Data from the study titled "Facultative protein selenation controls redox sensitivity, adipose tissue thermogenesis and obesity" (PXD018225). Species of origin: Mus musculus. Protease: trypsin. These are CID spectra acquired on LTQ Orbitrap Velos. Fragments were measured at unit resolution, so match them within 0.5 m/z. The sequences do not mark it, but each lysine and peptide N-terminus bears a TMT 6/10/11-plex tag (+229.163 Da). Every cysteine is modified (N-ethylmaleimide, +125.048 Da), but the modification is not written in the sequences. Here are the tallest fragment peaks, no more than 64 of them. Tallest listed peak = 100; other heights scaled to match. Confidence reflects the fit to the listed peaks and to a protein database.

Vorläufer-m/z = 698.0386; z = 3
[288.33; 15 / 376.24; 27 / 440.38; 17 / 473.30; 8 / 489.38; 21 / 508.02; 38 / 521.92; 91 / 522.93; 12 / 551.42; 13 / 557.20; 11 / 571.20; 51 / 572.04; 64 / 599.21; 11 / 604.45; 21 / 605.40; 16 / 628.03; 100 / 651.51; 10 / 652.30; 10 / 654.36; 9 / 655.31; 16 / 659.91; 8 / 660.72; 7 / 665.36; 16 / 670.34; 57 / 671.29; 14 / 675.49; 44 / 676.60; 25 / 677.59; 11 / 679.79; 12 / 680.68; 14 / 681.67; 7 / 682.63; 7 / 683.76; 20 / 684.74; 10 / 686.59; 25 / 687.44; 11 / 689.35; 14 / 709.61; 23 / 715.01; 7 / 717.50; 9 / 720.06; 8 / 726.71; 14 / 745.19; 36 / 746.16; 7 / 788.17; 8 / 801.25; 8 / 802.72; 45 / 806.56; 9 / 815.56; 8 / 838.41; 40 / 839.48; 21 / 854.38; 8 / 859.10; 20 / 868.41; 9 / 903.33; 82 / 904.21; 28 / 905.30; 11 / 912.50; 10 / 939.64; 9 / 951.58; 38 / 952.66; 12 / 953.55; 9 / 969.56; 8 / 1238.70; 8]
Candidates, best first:
1. FNECGHVLYADIK: 0.99
Mods: only the fixed ones; Matched intensity: 46%; Backbone bonds with an ion: 7 of 12; From protein: Heterogeneous nuclear ribonucleoprotein M (Hnrnpm, Q9D0E1); Position in protein: 672-684; Species: Mus musculus
Annotated peaks: 376.24 y1 | 473.30 b2-H2O | 489.38 y2 | 521.92 b6(2+) | 571.20 b7(2+) | 604.45 y3 | 628.03 b8(2+) | 675.49 y4 | 676.60 y4 M+1 | 709.61 b9(2+) | 745.19 b10(2+) | 802.72 b11(2+) | 838.41 y5 | 839.48 y5 M+1 | 859.10 b12(2+) | 951.58 y6 | 952.66 y6 M+1